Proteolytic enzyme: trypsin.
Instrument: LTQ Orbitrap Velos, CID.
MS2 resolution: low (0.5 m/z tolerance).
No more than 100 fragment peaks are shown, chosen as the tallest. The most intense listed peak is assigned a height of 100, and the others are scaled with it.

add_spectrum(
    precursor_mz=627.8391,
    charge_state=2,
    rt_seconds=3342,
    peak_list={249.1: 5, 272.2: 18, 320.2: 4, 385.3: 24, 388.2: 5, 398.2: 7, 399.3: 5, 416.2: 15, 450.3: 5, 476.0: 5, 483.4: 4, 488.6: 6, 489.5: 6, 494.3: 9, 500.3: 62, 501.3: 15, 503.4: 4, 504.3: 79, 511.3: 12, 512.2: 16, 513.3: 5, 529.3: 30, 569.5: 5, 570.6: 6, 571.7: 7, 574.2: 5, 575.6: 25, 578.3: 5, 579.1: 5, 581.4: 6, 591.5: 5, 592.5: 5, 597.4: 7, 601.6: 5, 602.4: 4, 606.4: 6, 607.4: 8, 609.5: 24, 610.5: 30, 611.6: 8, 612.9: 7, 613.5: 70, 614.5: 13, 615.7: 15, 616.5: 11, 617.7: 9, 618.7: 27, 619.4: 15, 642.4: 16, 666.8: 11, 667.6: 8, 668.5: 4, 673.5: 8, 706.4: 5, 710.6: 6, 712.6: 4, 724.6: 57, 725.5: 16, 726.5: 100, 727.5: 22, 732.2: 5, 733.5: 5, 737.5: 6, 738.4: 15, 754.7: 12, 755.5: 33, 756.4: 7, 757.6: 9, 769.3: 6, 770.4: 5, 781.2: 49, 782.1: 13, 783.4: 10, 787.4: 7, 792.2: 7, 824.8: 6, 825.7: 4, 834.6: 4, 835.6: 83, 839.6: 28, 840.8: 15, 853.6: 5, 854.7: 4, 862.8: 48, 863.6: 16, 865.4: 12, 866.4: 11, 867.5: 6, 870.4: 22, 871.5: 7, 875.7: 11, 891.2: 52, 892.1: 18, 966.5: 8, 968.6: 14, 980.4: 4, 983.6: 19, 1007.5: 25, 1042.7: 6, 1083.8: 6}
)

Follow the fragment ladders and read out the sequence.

Charge 2+ and m/z 627.8391 put the neutral mass of the precursor at 1253.664 Da.

y fragments, read from the C-terminus, starting with one water and one proton (19.018):
y2 272.2: +253.2 = tentatively P + R, order unknown
y3 385.3: +113.1 = L/I
y4 500.3: +115.0 = D
y5 613.5: +113.2 = L/I
y6 726.5: +113.0 = L/I
y7 839.6: +113.1 = L/I
y8 968.6: +129.0 = E
y9 1083.8: +115.2 = D
Step from the last y ion to MH+: 170.9 = tentatively G + N, order unknown

The b-ion series, read from the N-terminus, with a start of 1.007 (one proton):
b 416.2: +415.2 = an open gap
b 529.3: +113.1 = L/I
b 642.4: +113.1 = L/I
b 755.5: +113.1 = L/I
b 870.4: +114.9 = D
b 983.6: +113.2 = L/I
Going from the last b ion to the whole peptide (MH+ minus water): 253.1 = tentatively P + R, order unknown

That gives <170.9>DELLLDL<253.2>; these steps do not settle the rest. Read L as L or I.

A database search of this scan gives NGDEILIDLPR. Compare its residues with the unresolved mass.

NG weighs 171.064, for the gap of 170.9.
PR weighs 253.154, for the gap of 253.2.
Its calculated mass is 1253.662 Da, and the precursor gives 1253.664.

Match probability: 99%
Peak labels: y2 (272.2), y3 (385.3), a4 (388.2), b4-H2O (398.2), b4 (416.2), y4 (500.3), y4 13C (501.3), b5-H2O (511.3), b5-NH3 (512.2), b5-NH3 13C (513.3), b5 (529.3), y5 (613.5), y5 13C (614.5), b6 (642.4), y6 (726.5), y6 13C (727.5), b7-H2O (737.5), b7-NH3 (738.4), b7 (755.5), b7 13C (756.4), y7 (839.6), y7 13C (840.8), b8-NH3 (853.6), b8 (870.4), b8 13C (871.5), b9-NH3 (966.5), y8 (968.6), b9 (983.6), y9 (1083.8)